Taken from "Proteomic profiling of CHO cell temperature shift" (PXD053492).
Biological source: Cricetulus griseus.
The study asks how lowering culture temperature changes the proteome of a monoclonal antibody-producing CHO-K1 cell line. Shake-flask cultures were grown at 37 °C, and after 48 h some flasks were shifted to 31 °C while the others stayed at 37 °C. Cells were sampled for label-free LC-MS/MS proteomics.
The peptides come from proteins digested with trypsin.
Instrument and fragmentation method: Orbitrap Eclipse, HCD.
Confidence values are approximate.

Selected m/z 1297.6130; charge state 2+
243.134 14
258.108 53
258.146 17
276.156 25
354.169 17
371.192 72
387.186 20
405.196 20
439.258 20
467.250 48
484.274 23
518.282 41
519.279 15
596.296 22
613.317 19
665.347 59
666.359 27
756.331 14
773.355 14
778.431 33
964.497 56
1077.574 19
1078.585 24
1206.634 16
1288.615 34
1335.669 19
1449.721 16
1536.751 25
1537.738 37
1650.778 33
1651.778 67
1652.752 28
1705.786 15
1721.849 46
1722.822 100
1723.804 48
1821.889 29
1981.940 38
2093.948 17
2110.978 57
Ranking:
* QELIEC[+57.0215]VANSDEQ[+0.9840]LGELFLEEK - very likely
PTMs: carbamidomethylation on C6 and deamidation on Q13
Formula: C111H176N26O43S
Error: +0.4 ppm
Intensity explained: 80%
Cleavages seen: 17 of 21
Protein: Elongation factor G, mitochondrial (Gfm1, G3I518)
Peaks accounted for: 276.156 is y2, 405.196 is y3, 518.282 is y4, 665.347 is y5, 778.431 is y6, 964.497 is y8, 1077.574 is y9, 1206.634 is y10, 1335.669 is y11, 1537.738 is y13, 1651.778 is y14, 1722.822 is y15, 1821.889 is y16, 1981.940 is y17, 2110.978 is y18, 258.108 is b2, 371.192 is b3, 484.274 is b4, 613.317 is b5, 773.355 is b6, 258.146 is y2-H2O, 387.186 is y3-H2O, 1705.786 is y15-NH3, 2093.948 is y18-NH3, 354.169 is b3-NH3, 467.250 is b4-NH3, 596.296 is b5-NH3, 756.331 is b6-NH3, 1288.615 is precursor-H2O^2, 243.134 is EL internal, 1078.585 is y9 13C